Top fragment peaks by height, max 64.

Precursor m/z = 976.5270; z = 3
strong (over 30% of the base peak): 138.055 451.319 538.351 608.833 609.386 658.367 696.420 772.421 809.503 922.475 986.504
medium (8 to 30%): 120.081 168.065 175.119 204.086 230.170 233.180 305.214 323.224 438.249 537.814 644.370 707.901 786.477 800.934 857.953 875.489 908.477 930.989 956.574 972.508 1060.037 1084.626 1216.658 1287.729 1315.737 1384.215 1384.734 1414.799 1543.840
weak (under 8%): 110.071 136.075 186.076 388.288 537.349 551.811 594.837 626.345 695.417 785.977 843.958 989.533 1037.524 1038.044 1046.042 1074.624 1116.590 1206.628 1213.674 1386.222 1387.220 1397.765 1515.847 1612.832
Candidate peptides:
  [TMTpro]-RLGEDNINVVEGNEQFISASK[TMTpro]	secure, 99%
Modifications: a TMTpro tag on the N-terminus and a TMTpro tag on K21
Calculated mass: 2926.5645 Da
Precursor error: -1.8 ppm
Share of listed intensity explained: 71%
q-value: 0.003
Protein: Serine protease 1 (PRSS1, P00760)
Location: 72-92
Observed mass: 2926.559 Da
Cleavage: one end was not made by the enzyme
Order not shown by the fragments: R1-D5
Fragment matches: 451.32 y1+ +K[TMTpro], 538.35 y2+ +S, 609.39 y3+ +A, 696.42 y4+ +S, 809.50 y5+ +I, 956.57 y6+ +F, 1084.63 y7+ +Q, 1213.67 y8+ +E, 1384.73 y10+ +GN, 875.49 b5+, 438.25 b5++, 989.53 b6+ +N, 551.81 b7++ +I, 1216.66 b8+ +N, 608.83 b8++, 1315.74 b9+ +V, 658.37 b9++, 1414.80 b10+ +V, 707.90 b10++, 1543.84 b11+ +E, 772.42 b11++, 800.93 b12++ +G, 857.95 b13++ +N, 922.48 b14++ +E, 986.50 b15++ +Q, 1060.04 b16++ +F, 1116.59 b17++ +I, 972.51 b6-NH3+, 1397.77 b10-NH3+, 1287.73 a9+, 1515.85 a11+, 120.08 Imm-F, 305.21 cleaved tag

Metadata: Sampled organism(s): Homo sapiens. The enzyme used for digestion was trypsin. These are HCD spectra acquired on Orbitrap Exploris 480.